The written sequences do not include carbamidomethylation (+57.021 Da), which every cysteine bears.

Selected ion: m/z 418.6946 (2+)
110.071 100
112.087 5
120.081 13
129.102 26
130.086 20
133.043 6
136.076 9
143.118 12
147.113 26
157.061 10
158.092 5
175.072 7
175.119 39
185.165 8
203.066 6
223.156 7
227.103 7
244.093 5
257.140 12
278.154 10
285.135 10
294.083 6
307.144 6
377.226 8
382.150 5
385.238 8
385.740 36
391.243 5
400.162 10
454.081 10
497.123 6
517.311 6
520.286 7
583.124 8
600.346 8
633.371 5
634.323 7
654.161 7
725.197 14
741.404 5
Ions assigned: 129.102 is y1-H2O, 130.086 is y1-NH3, 147.113 is y1, 175.072 is a2, 203.066 is b2, 278.154 is y2, 520.286 is y4, 634.323 is y5
Putative peptide: SDNEIMK (confidence 99%)
Elemental formula: C33H57N9O14S; Backbone bonds with an ion: 4 of 6; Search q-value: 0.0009; From protein: Glutamate dehydrogenase (GQ588_12140, A0A857DL77); Taxon: Dehalobacter restrictus; Neutral mass: 835.375 Da

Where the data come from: Sample: Dehalobacter restrictus. The proteins had been digested by trypsin. Instrument: Orbitrap Exploris 480, HCD.